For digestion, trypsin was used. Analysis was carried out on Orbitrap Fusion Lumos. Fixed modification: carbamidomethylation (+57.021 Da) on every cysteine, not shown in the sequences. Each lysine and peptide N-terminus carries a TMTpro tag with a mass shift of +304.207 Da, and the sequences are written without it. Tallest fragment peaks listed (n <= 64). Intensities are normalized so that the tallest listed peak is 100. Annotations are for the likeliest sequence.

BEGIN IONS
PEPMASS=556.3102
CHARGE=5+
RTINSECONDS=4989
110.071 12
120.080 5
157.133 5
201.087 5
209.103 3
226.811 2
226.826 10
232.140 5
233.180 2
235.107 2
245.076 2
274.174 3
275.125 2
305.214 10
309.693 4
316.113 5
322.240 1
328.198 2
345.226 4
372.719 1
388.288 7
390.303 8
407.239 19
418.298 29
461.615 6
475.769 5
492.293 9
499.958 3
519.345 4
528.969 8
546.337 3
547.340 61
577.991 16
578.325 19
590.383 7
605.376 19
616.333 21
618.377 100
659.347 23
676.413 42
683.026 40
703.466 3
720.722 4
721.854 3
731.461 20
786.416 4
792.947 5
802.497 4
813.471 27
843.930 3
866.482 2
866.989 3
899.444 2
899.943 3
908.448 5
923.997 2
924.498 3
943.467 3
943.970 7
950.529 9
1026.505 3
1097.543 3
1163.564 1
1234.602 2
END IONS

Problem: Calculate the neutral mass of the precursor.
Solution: Subtract 1.00728 from the m/z and multiply the result by 5: 2776.515 Da.

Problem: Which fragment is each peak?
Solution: 232.14 [y2 +GR]; 345.23 [y3 +L]; 492.29 [y4 +F]; 605.38 [y5 +L]; 676.41 [y6 +A]; 813.47 [y7 +H]; 407.24 [y7++]; 950.53 [y8 +H]; 475.77 [y8++]; 461.62 [y9+++ +K]; 499.96 [y10+++ +D]; 792.95 [y11++ +S]; 528.97 [y11+++]; 866.48 [y12++ +F]; 577.99 [y12+++]; 924.00 [y13++ +D]; 616.33 [y13+++]; 659.35 [y14+++ +E]; 683.03 [y15+++ +A]; 720.72 [y16+++ +L]; 418.30 [b1 +I]; 547.34 [b2 +E]; 618.38 [b3 +A]; 731.46 [b4 +L]; 802.50 [b5 +A]; 328.20 [y3-NH3]; 390.30 [a1]; 519.35 [a2]; 590.38 [a3]; 703.47 [a4]; 201.09 [EA internal]; 209.10 [HA internal]; 235.11 [FS internal]; 245.08 [ED internal]; 275.13 [HH internal]; 316.11 [AED internal]; 110.07 [imm. H]; 120.08 [imm. F]; 305.21 [tag ion]; 578.33 [y12+++ iso1]; 866.99 [y12++ iso1]; 924.50 [y13++ iso1]

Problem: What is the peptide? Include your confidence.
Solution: {"IEALAEDFSDKHHALFLGR": "secure"}

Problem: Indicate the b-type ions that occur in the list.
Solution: b1, b2, b3, b4 and b5.